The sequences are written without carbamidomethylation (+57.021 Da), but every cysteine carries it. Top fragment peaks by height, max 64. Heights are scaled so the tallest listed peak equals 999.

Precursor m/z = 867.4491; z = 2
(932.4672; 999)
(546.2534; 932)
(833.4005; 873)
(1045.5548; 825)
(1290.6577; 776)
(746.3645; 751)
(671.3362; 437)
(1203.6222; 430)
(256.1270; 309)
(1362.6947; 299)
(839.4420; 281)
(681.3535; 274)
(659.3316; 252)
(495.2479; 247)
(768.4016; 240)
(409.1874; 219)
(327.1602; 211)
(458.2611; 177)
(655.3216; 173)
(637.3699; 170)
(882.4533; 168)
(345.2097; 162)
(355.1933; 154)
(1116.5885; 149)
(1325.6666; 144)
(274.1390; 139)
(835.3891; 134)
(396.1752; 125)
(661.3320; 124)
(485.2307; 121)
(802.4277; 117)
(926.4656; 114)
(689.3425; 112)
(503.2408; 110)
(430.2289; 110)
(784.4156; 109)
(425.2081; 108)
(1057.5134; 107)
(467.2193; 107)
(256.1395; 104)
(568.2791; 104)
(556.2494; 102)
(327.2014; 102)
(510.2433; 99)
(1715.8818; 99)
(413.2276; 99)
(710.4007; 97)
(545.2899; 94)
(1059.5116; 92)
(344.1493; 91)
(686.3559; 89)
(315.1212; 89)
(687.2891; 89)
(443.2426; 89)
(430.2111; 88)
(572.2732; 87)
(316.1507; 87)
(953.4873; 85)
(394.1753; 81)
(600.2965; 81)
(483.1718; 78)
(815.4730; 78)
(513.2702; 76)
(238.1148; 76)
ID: VSSVASSALVSSLHMMK
Probability: 0.99
Alternatives: nothing close
Elemental formula: C73H128N20O24S2
Monoisotopic mass: 1732.8852 Da
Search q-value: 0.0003
Source protein: Coatomer subunit gamma-2 (Copg2, Q9QXK3)
Protein's organism: Mus musculus
Stretches of unproven order: V1-S3, M15-K17
Assigned peaks: y3 409.1874; y4 546.2534; y5 659.3316; y6 746.3645; y7 833.4005; y8 932.4672; y9 1045.5548; y10 1116.5885; y11 1203.6222; y12 1290.6577; y13^2 681.3535; b3 274.1390; b8 689.3425; b9 802.4277; b3-18 256.1270; b4-18 355.1933; b6-18 513.2702; b7-18 600.2965; b8-18 671.3362; b9-18 784.4156

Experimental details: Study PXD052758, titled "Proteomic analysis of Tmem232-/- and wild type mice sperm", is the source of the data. Species: Mus musculus. Sample conditions: material: sperm from caudal epididymis; time: 8 weeks old; multiplexed genotypes: Tmem232 knockout and wild type. The sample was digested using trypsin. Acquisition instrument: timsTOF Pro. Where isotope peaks gave a fragment's charge, it was converted to its singly charged m/z.